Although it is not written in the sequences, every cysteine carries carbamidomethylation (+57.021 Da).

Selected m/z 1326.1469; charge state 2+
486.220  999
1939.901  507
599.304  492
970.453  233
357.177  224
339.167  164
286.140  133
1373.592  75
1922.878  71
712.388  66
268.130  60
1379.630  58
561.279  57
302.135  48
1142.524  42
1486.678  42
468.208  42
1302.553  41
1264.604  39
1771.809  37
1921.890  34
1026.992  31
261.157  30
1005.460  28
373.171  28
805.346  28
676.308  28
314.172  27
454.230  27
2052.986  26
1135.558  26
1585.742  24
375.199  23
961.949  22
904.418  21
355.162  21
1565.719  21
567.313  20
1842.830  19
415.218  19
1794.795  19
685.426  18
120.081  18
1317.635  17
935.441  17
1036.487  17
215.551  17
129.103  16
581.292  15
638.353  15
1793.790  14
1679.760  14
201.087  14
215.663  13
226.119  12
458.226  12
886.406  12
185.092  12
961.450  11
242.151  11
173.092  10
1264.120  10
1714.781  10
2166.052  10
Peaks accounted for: 129.103 y1-H2O, 173.092 internal-AT, 185.092 b2, 201.087 internal-AE, 226.119 internal-PAG, 261.157 y2, 268.130 b3-H2O, 286.140 b3, 302.135 internal-TAE, 314.172 internal-AEL, 339.167 b4-H2O, 355.162 internal-PAGE, 357.177 b4, 373.171 internal-ATAE, 375.199 y3, 415.218 internal-TAEL, 454.230 internal-PAGEV, 458.226 a5, 468.208 b5-H2O, 486.220 b5, 561.279 y4, 567.313 internal-PAGEVI, 581.292 b6-H2O, 599.304 b6, 676.308 y5, 712.388 b7, 805.346 y6, 886.406 y15²⁺, 904.418 y7, 961.450 y17-H2O²⁺, 961.949 y17-H2O²⁺ M+1, 970.453 y17²⁺, 1005.460 y8, 1026.992 y18²⁺, 1142.524 y9, 1302.553 y10, 1317.635 p-NH3²⁺, 1373.592 y11, 1486.678 y12, 1585.742 y13, 1714.781 y14, 1771.809 y15, 1842.830 y16, 1921.890 y17-H2O, 1922.878 y17-NH3, 1939.901 y17, 2052.986 y18, 2166.052 y19
Leading candidate: (+42.01)-AATAELIPAGEVIACHTVEDWNNK, firm, 99%
Mods: acetylation on the N-terminus | Precursor mass error: +3.6 ppm | Organism: Brassica napus

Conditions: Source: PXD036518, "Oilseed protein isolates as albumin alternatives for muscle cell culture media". Alkaline extraction (pH 12.5), acid precipitation (pH 4.5), resolubilization at pH 7.2, 3 kDa ultrafiltration; DTT/IAA, S-trap trypsin digestion; nanoLC C18 100-min gradient, Orbitrap Exploris 480 DDA. Conditions of this sample: organism: Brassica napus; material: rapeseed protein isolate; extract: alkaline extraction, acid precipitation, soluble at pH 7.2, ultrafiltration 3 kDa. The peptides result from digestion with trypsin. Instrument = Orbitrap Exploris 480; fragmentation = HCD.